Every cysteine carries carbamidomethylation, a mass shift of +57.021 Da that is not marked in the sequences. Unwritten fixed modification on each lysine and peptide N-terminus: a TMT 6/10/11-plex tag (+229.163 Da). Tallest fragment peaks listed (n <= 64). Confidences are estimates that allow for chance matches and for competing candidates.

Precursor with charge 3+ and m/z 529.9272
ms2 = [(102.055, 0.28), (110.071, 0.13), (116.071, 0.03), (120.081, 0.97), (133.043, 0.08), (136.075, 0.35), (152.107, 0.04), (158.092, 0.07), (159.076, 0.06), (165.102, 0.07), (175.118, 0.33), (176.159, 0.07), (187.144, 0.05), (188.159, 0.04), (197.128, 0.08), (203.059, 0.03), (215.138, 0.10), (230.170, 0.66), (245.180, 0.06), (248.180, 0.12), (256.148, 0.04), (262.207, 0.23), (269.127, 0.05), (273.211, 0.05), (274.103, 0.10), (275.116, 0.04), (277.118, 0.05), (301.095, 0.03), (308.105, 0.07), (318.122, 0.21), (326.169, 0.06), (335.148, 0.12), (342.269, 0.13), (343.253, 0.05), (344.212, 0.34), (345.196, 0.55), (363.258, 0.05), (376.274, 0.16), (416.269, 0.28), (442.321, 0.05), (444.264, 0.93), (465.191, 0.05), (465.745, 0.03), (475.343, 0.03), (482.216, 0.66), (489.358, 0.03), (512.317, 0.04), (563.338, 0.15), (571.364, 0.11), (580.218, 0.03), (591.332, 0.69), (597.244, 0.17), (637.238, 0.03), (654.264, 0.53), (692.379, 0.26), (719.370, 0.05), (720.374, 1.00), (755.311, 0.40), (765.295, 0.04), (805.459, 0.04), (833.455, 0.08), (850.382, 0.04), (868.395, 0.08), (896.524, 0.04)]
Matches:
* DVFELTGDFCR, probability 99%
PTMs: only the fixed ones
Chemical formula: C67[13C]4H107N16[15N]O22S
Monoisotopic mass: 1586.7602 Da
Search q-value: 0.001
From protein: CXXC-type zinc finger protein 1 (Cxxc1, Q9CWW7)
Measured neutral mass: 1586.760 Da
Annotation:
102.055 imm(E)
120.081 imm(F)
133.043 imm(C(cam))
158.092 y_1-NH3
159.076 internal-TG
175.118 y_1
187.144 internal-LT-CO
197.128 internal-LT-H2O
215.138 internal-LT
230.170 cleaved tag
274.103 internal-TGD
277.118 internal-FE
308.105 internal-FC
318.122 y_2-NH3
335.148 y_2
345.196 b_1
416.269 a_2
444.264 b_2
465.191 y_3-NH3
482.216 y_3
563.338 a_3
580.218 y_4-NH3
591.332 b_3
597.244 y_4
637.238 y_5-NH3
654.264 y_5
692.379 a_4
720.374 b_4
755.311 y_6
805.459 a_5
833.455 b_5
850.382 y_7-H2O
868.395 y_7

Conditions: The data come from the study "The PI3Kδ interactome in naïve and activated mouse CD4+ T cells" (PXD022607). The biological material was derived from Mus musculus. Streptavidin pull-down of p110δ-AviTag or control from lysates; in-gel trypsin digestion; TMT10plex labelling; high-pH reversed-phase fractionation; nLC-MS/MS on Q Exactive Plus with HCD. Recorded for this sample: material: CD4+ T cell blasts; extract: streptavidin affinity purification; mixed: p110δ-AviTag vs control pull-down, unstimulated vs TCR-stimulated. Digestion protease: trypsin. Acquisition details: instrument Q Exactive Plus, fragmentation HCD.